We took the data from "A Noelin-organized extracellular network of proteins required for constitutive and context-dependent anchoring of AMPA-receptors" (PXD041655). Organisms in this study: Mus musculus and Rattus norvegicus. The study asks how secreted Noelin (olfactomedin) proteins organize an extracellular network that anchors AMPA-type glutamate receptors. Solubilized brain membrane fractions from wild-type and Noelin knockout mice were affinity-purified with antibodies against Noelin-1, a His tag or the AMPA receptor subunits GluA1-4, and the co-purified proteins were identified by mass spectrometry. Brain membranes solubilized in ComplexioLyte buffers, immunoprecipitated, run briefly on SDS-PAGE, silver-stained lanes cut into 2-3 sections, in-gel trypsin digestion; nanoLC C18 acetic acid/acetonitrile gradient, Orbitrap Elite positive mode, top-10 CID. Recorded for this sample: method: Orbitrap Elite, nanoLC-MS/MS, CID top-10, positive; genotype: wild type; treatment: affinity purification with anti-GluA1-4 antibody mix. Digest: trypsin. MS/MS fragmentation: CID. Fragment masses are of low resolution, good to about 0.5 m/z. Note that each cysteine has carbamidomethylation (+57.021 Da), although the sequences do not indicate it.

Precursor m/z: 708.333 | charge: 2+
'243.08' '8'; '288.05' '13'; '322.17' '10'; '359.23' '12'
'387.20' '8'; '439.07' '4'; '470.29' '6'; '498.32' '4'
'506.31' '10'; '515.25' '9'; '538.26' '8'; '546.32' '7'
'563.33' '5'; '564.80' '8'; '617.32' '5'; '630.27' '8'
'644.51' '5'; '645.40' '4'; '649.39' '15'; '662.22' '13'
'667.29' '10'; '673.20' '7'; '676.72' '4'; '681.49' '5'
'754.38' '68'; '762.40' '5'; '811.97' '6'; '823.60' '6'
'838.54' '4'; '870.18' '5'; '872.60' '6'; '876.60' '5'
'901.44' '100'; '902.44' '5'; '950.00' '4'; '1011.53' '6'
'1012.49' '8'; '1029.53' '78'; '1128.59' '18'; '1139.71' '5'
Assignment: VGMVQFST[Formyl]SEFR
Probability correct: 70%
Next best: VGMVQFSTS[Formyl]EFR - 15%
Measured neutral mass: 1414.651 Da
Peak identities (best match): b3 288.05; y2 322.17; a4 359.23; b4 387.20; b5-17 498.32; y8-18^2+ 506.31; b5 515.25; y4 538.26; y9^2+ 564.80; y10^2+ 630.27; b6 662.22; y5 667.29; y6 754.38; y7 901.44; y7 M+1 902.44; y8-18 1011.53; y8-17 1012.49; y8 1029.53; y9 1128.59